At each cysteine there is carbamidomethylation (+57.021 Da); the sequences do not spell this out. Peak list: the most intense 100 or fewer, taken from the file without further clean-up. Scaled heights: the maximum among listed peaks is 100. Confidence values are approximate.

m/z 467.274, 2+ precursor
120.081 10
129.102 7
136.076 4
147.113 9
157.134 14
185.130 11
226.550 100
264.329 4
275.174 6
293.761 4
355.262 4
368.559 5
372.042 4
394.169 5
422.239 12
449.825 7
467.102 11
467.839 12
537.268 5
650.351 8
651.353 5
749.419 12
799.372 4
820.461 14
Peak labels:
mz,ion
147.113,y1 +K
275.174,y3 +GA
422.239,y4 +F
537.268,y5 +D
650.351,y6 +L
749.419,y7 +V
820.461,y8 +A
185.130,b2 +IA
129.102,y1-H2O
157.134,a2
120.081,F immonium
651.353,y6 isotope
Best hit: IAVLDFGAK, firm
Mods: none
Elemental formula: C44H72N10O12
Bond coverage: 7 of 8
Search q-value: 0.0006

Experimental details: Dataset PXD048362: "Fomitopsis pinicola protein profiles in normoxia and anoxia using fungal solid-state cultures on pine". Organism: Fomitopsis pinicola. Enzymatic digestion was performed using trypsin. Data acquired on Orbitrap Exploris 480.